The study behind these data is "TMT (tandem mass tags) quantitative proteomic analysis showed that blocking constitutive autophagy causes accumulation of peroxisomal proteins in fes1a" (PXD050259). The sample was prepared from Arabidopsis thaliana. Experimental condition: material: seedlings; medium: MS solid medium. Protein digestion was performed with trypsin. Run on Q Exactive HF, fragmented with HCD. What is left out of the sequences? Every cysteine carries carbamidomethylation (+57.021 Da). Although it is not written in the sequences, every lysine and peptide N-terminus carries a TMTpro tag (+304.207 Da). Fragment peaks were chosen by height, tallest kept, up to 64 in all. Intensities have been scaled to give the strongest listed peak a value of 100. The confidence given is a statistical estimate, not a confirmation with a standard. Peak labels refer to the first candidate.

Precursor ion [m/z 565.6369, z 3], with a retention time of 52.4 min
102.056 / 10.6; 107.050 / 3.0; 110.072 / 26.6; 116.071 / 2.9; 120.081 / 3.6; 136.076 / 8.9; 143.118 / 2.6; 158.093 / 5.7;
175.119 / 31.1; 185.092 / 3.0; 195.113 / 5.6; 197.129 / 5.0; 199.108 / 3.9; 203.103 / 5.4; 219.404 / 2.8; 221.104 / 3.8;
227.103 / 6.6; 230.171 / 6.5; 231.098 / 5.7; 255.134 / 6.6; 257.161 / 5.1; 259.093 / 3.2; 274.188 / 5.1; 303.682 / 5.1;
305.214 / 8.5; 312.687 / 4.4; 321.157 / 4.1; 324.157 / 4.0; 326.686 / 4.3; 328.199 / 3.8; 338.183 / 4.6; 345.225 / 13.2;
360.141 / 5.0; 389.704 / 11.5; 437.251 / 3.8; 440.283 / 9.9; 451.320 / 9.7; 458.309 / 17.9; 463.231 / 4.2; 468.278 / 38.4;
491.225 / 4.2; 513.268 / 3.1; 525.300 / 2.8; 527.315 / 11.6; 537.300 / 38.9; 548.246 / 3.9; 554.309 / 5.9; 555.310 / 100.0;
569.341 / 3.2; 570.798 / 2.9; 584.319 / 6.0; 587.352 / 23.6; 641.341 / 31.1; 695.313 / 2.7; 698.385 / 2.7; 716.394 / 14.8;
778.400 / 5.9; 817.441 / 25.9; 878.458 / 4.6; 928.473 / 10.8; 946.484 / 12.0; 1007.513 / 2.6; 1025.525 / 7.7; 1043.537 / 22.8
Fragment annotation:
* 175.119 = y1 +R
* 274.188 = y2 +V
* 345.225 = y3 +A
* 458.309 = y4 +I
* 587.352 = y5 +E
* 716.394 = y6 +E
* 817.441 = y7 +T
* 946.484 = y8 +E
* 1043.537 = y9 +P
* 570.798 = y10^2 +P
* 468.278 = b1 +Y
* 555.310 = b2 +S
* 878.458 = b5 +PPE
* 158.093 = y1-17
* 257.161 = y2-17
* 328.199 = y3-17
* 569.341 = y5-18
* 698.385 = y6-18
* 928.473 = y8-18
* 1025.525 = y9-18
* 513.268 = y9-18^2
* 537.300 = b2-18
* 440.283 = a1
* 527.315 = a2
* 185.092 = internal-SP
* 195.113 = internal-PP
* 199.108 = internal-PE-28
* 203.103 = internal-ET-28
* 227.103 = internal-PE
* 231.098 = internal-ET
* 259.093 = internal-EE
* 324.157 = internal-PPE
* 360.141 = internal-ETE
* 102.056 = E immonium
* 136.076 = Y immonium
* 305.214 = tag ion
Matches:
- YSPPETEEIAVR	almost certain, 99%
PTMs: only the fixed ones
Molecular formula: C69[13C]7H120N16[15N]2O25
Error: +2.4 ppm
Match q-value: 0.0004
Measured neutral mass: 1693.889 Da
Order not fixed by the main ion series: none